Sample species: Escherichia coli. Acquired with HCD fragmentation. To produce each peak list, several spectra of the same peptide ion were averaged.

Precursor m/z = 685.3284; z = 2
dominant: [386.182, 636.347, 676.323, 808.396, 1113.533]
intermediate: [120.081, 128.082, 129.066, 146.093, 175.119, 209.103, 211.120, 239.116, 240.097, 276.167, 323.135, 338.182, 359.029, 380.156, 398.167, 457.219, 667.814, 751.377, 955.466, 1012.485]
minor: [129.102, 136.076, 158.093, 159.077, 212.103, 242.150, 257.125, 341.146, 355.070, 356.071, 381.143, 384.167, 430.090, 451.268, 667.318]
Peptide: QQTGFGDGQIYR
Certainty: 99%
Modified residues: none | Intensity explained: 62% | Organism: Escherichia coli
Peak identities: 120.081 (F immonium) | 136.076 (Y immonium) | 158.093 (y1-NH3) | 159.077 (TG internal) | 175.119 (y1) | 239.116 (b2-H2O) | 240.097 (b2-NH3) | 242.150 (QI internal) | 257.125 (b2) | 338.182 (y2) | 341.146 (b3-NH3) | 398.167 (b4-NH3) | 451.268 (y3) | 636.347 (y5) | 676.323 (p-H2O 2+) | 751.377 (y6) | 808.396 (y7) | 955.466 (y8) | 1012.485 (y9) | 1113.533 (y10)